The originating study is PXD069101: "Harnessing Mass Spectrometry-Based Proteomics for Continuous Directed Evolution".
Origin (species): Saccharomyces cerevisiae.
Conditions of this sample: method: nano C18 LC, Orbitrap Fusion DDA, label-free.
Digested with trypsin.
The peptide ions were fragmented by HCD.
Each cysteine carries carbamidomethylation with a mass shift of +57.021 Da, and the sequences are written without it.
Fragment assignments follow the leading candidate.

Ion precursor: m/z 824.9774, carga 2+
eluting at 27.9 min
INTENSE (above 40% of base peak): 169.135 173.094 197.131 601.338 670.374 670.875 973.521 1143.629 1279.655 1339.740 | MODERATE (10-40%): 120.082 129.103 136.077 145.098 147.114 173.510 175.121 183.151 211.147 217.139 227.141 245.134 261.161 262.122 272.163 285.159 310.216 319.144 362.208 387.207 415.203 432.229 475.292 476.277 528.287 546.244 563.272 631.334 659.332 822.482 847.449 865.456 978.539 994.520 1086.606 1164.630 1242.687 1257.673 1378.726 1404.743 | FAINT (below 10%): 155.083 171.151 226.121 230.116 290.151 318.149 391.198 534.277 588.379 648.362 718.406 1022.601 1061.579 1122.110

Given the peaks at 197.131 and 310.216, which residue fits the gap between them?
Subtraction gives 113.085, which matches the residue mass of leucine or isoleucine (L/I) (113.084).

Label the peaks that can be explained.
y1 +K 147.11
y2 +N 261.16
y3 +T 362.21
y4 +I 475.29
y5 +L 588.38
y7 +SF 822.48
y9 +SI 1022.60
y11 +GY 1242.69
y12 +P 1339.74
y12²⁺ 670.37
b2 +VP 197.13
b3 +I 310.22
b10 1061.58
y1-H2O 129.10
y13-NH3²⁺ 718.41
a2 169.14
int PGY 318.15
int PIPGY 528.29
imm. F 120.08
imm. Y 136.08
y12²⁺ M+1 670.88

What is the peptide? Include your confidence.
VPIPGYSISFLITNK
Probability correct: 99%

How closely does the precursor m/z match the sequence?
Computed m/z 824.9691, giving +10.1 ppm error.

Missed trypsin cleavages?
No missed cleavages.

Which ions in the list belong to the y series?
y1, y2, y3, y4, y5, y7, y9, y11 and y12.